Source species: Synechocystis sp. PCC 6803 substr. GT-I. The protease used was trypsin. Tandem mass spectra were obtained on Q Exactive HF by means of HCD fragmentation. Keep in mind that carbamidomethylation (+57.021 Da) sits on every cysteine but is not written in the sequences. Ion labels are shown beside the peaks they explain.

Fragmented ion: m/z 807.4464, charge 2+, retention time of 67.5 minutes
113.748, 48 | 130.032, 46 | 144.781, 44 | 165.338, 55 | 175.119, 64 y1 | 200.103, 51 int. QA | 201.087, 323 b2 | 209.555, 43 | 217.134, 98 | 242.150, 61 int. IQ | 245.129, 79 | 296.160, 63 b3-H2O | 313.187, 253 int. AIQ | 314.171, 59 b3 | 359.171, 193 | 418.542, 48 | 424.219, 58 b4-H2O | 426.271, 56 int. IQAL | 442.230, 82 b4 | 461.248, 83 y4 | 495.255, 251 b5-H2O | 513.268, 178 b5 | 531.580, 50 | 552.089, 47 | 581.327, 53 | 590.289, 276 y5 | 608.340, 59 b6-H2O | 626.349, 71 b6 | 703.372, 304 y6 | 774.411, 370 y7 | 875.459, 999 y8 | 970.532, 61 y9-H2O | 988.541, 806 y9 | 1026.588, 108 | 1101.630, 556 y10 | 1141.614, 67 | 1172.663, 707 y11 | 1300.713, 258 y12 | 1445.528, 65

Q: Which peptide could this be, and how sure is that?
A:
* EAIQALLTAIENTAR, 99%